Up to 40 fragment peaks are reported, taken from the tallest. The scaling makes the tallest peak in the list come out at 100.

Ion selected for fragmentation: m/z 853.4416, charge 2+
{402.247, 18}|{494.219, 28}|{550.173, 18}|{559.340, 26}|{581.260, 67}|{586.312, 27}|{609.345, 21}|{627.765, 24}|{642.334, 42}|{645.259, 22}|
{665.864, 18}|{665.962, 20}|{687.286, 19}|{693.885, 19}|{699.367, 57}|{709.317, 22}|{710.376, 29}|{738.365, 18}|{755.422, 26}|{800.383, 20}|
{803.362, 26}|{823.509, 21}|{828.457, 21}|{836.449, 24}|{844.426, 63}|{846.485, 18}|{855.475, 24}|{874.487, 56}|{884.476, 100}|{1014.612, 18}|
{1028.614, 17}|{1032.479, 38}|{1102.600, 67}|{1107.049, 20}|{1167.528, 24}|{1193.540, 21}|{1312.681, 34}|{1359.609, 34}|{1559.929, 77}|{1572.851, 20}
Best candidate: TLQGLEIELQSQLSM[Oxidation], 0.35; TIQGLEIELQSQLSM[Oxidation], 0.35
Peak annotations (best match): 494.219 is y4 | 581.260 is y5 | 642.334 is b6 | 709.317 is y6 | 755.422 is b7 | 844.426 is precursor-18^2 | 884.476 is b8

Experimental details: The material is from Homo sapiens. Sample details: material: esophageal biopsy. Digested with trypsin. The measurements were made on timsTOF Pro 2.